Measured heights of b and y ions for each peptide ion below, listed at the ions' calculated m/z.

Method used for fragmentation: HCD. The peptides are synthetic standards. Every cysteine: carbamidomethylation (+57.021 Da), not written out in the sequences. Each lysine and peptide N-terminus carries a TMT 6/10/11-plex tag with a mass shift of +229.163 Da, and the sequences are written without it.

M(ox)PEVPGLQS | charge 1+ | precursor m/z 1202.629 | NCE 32
702.369	1.00 [b4]
501.267	0.94 [y5]
603.301	0.60 [b3]
377.206	0.58 [b1]
826.430	0.24 [y8]
600.335	0.11 [y6]
1097.586	0.11 [b8]
969.528	0.10 [b7]
234.108	0.05 [y2]
856.444	0.05 [b6]
799.422	0.03 [b5]

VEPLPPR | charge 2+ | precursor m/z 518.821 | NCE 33
668.418	1.00 [b4]
579.361	0.80 [y5]
458.281	0.77 [b2]
329.239	0.30 [b1]
175.119	0.26 [y1]
369.224	0.23 [y3]
708.404	0.21 [y6]
555.334	0.17 [b3]
272.172	0.07 [y2]
765.471	0.04 [b5]
862.524	0.03 [b6]

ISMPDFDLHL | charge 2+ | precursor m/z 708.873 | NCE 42
269.161	1.00 [y2]
1035.502	0.99 [b7]
561.327	0.96 [b3]
430.286	0.90 [b2]
343.254	0.72 [b1]
773.406	0.71 [b5]
382.245	0.09 [y3]
920.475	0.09 [b6]
1148.586	0.07 [b8]